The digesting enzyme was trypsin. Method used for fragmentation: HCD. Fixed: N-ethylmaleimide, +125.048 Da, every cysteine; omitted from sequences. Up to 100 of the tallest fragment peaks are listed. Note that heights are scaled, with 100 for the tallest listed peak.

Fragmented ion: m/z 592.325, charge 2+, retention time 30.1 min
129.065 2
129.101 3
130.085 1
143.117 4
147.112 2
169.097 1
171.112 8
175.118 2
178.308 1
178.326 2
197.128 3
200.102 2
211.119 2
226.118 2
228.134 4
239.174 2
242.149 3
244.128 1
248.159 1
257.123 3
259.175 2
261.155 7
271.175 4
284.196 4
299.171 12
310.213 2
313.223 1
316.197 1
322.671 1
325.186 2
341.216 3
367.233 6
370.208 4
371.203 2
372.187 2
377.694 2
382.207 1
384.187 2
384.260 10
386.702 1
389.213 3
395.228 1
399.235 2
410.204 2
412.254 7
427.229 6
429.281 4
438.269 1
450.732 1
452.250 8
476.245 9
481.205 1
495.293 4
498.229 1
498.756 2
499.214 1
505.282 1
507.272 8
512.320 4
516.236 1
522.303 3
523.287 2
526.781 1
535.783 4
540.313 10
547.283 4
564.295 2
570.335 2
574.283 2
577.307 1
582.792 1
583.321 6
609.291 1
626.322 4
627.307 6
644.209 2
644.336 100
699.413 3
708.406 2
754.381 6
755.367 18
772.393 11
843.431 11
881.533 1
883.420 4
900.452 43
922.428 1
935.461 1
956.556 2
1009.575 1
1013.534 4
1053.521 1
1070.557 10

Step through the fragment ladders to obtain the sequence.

The precursor at m/z 592.325, charge 2+, has a neutral mass of 1182.635 Da.

For the y series, read from the C-terminus and start from water plus a proton (19.018):
y1 147.112: +128.094 = K
y2 261.155: +114.043 = N
y3 389.213: +128.058 = Q
y4 476.245: +87.032 = S
y5 547.283: +71.038 = A
y6 644.336: +97.053 = P
y7 772.393: +128.057 = Q
y8 843.431: +71.038 = A
y9 900.452: +57.021 = G
y10 1013.534: +113.082 = L/I
y11 1070.557: +57.023 = G
Delta (MH+ - last y): 113.09 = L/I

The b series goes from the N-terminus, and its starting value is a proton (1.007):
b2 171.112: +170.105 = a gap consistent with A + V, or G + L/I
b3 284.196: +113.084 = L/I
b4 341.216: +57.020 = G
b5 412.254: +71.038 = A
b6 540.313: +128.059 = Q
b8 708.406: +168.093 = a gap consistent with A + P

The matched peptide is LGLGAQPASQNK, calculated mass 1182.636 Da. The steps do not tell L from I, so the letters chosen there are not shown by the ladders.

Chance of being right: 99%
Interpreted peaks:
y1	147.112
y2	261.155
y3	389.213
y4	476.245
y5	547.283
y6	644.336
y6(2+)	322.671
y7	772.393
y7(2+)	386.702
y8	843.431
y9	900.452
y9(2+)	450.732
y10	1013.534
y10(2+)	507.272
y11	1070.557
y11(2+)	535.783
b2	171.112
b3	284.196
b4	341.216
b5	412.254
b6	540.313
b8	708.406
y1-H2O	129.101
y1-NH3	130.085
y2-NH3	244.128
y3-H2O	371.203
y3-NH3	372.187
y6-H2O	626.322
y6-NH3	627.307
y7-H2O	754.381
y7-NH3	755.367
y7-H2O(2+)	377.694
y9-NH3	883.420
y10-NH3(2+)	498.756
y11-NH3	1053.521
y11-H2O(2+)	526.781
b6-H2O	522.303
b6-NH3	523.287
a2	143.117
a4	313.223
a5	384.260
a6	512.320
parent-H2O(2+)	583.321
int GA	129.065
int PA	169.097
int AQ	200.102
int QP	226.118
int GLG	228.134
int LGA	242.149
int GAQ	257.123
int GLGA	299.171
int LGAQ	370.208
int QPAS	384.187
int PASQN	498.229